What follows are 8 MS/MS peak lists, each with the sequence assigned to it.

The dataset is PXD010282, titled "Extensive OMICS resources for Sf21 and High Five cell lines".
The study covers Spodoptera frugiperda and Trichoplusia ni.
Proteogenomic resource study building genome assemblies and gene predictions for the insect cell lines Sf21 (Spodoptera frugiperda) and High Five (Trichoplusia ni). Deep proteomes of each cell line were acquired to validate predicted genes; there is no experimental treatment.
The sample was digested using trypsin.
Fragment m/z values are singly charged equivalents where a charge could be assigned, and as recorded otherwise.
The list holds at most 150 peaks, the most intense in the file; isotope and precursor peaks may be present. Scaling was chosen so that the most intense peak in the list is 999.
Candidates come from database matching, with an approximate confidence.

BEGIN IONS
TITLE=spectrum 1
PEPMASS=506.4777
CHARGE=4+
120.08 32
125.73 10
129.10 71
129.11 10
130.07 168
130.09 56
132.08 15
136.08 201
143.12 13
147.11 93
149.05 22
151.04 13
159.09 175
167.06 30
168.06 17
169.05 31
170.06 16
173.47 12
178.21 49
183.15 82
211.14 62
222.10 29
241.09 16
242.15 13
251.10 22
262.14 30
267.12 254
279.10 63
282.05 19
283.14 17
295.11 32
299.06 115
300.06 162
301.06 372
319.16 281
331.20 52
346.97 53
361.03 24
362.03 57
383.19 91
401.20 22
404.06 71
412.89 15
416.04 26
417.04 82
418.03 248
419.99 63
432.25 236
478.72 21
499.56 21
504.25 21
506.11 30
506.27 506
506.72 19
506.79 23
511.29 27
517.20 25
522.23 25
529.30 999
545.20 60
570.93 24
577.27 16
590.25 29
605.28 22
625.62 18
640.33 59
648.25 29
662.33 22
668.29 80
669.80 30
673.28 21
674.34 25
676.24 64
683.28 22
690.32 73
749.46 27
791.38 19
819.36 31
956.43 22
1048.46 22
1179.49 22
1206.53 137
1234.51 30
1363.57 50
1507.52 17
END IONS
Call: MYDEHPKYDWEPLGDK
Match probability: 99%
Order not fixed by the main ion series: M1-Y2, D3-H5, P6-D9
Peak assignments:
129.10 → y1-H2O+
130.09 → y1-NH3+
136.08 → imm. Y
147.11 → y1+
159.09 → imm. W
183.15 → int. PL-CO
211.14 → int. PL
251.10 → int. YD-CO
262.14 → y2+
267.12 → a2+
279.10 → int. YD
295.11 → b2+
319.16 → y3+
383.19 → int. PLGD
432.25 → y4+
504.25 → int. PKYD
511.29 → y5-H2O+
529.30 → y5+
545.20 → int. YDEH
590.25 → b9++
640.33 → y6-H2O+
648.25 → a5+
674.34 → y11++
676.24 → b5+
683.28 → b10++
690.32 → int. PKYDW
819.36 → int. PKYDWE
1179.49 → b9+

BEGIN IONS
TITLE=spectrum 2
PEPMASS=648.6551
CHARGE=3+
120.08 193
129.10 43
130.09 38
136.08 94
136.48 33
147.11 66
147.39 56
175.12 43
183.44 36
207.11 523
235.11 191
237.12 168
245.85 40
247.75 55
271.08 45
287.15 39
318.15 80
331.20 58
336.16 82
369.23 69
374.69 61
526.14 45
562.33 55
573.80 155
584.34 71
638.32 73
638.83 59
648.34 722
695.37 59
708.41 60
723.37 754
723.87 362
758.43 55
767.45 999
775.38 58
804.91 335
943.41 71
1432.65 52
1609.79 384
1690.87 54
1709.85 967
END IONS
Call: SFTYGLETYDPERIPR
Match probability: 90%
Order not fixed by the main ion series: S1-F2, G5-L6, T8-D10, P11-P15
Peak assignments:
120.08 → imm. F
136.08 → imm. Y
175.12 → y1+
207.11 → a2+
235.11 → b2+
318.15 → b3-H2O+
336.16 → b3+
573.80 → y9++
638.32 → y10++
723.37 → y12++
767.45 → y6+
804.91 → y13++
1709.85 → y14+

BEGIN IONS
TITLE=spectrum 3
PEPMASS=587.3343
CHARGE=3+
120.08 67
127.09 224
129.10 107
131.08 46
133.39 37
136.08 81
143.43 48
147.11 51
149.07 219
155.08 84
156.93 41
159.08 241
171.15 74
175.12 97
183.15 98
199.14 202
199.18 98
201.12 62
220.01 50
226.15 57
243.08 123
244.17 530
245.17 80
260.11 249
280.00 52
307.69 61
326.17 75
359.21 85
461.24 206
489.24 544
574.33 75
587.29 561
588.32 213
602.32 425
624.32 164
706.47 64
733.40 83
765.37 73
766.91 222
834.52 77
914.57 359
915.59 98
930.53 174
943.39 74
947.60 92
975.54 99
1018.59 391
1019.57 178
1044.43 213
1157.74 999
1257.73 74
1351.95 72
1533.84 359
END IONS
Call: MQSAGGAPIIQLHLVPK
Match probability: 90%
Order not fixed by the main ion series: M1-Q2, S3-A7, P8-I9, L12-V15
Peak assignments:
129.10 → y1-H2O+
147.11 → y1+
226.15 → y2-H2O+
243.08 → b2-NH3+
244.17 → y2+
245.17 → y2+ isotope
260.11 → b2+
706.47 → y6+
834.52 → y7+
947.60 → y8+
1157.74 → y10+

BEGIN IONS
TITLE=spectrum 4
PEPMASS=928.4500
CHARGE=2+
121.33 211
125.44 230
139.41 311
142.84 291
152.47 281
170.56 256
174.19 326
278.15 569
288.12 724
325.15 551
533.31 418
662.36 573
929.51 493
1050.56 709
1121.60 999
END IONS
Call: EGTMSTQAFLQEAAIMK
Match probability: 90%
Order not fixed by the main ion series: E1-T3, M4-Q7, F9-Q11, A13-I15, M16-K17
Peak assignments:
278.15 → y2+
288.12 → b3+
533.31 → y5+
662.36 → y6+
1050.56 → y9+
1121.60 → y10+

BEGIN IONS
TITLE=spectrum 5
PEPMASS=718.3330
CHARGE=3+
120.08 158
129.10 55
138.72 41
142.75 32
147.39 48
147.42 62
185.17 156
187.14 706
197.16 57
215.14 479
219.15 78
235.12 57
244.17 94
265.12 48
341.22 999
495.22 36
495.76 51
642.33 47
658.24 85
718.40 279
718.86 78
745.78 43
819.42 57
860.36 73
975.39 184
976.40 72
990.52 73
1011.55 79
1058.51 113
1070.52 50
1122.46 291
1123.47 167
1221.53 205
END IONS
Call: C[Carbamidomethyl]SQSVRTLVFDDSDSDPPK
Match probability: 90%
Order not fixed by the main ion series: C1-L8, D12-D16, P18-K19
Peak assignments:
120.08 → imm. F
129.10 → y1-H2O+
187.14 → int. TL-CO
215.14 → int. TL
244.17 → y2+
341.22 → y3+
860.36 → y8+
975.39 → y9+
1122.46 → y10+
1221.53 → y11+

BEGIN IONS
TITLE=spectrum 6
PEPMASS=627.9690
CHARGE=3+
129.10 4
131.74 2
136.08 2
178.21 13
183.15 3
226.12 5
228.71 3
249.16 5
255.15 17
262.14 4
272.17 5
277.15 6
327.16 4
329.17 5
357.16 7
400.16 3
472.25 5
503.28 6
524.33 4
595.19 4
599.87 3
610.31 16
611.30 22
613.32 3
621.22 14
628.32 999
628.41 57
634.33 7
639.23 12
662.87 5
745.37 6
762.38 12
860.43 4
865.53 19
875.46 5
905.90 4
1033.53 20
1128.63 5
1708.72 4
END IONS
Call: M[Oxidation]SSTDTPLGTLQMLQDK
Match probability: 90%
Order not fixed by the main ion series: M1-T6, P7-L8, G9-T10, Q12-M13, L14-Q15, D16-K17
Peak assignments:
129.10 → y1-H2O+
262.14 → y2+
503.28 → y4+
621.22 → b6-H2O+
639.23 → b6+
762.38 → y6+
875.46 → y7+
1033.53 → y9+

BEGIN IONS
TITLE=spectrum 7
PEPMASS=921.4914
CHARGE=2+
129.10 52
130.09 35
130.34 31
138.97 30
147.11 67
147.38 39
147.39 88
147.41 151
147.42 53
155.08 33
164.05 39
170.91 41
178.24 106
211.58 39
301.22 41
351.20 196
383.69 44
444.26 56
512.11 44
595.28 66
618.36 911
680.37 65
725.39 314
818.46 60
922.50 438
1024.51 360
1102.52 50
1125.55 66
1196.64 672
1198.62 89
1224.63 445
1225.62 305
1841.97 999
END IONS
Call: SREPAALPSDTVPGLGFK
Match probability: 90%
Order not fixed by the main ion series: S1-L7, P8-D10, P13-L15, G16-F17
Peak assignments:
129.10 → y1-H2O+
130.09 → y1-NH3+
147.11 → y1+
155.08 → int. PG
351.20 → y3+
595.28 → b6-NH3+
618.36 → y6+
725.39 → b7+
1024.51 → b10+
1125.55 → b11+
1224.63 → b12+
1841.97 → parent+

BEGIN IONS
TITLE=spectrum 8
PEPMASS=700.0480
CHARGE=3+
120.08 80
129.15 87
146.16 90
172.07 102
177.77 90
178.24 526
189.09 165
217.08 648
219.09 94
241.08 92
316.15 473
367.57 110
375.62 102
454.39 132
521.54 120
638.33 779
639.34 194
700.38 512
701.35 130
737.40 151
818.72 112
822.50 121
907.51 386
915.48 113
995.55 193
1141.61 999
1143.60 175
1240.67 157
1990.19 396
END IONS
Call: SEVLAGTSLVFSGLVPTHQR
Match probability: 90%
Order not fixed by the main ion series: S1-E2, L4-L9, F11-S12, G13-L14, P16-R20
Peak assignments:
120.08 → imm. F
189.09 → a2+
217.08 → b2+
316.15 → b3+
638.33 → y5+
737.40 → y6+
907.51 → y8+
1141.61 → y10+
1240.67 → y11+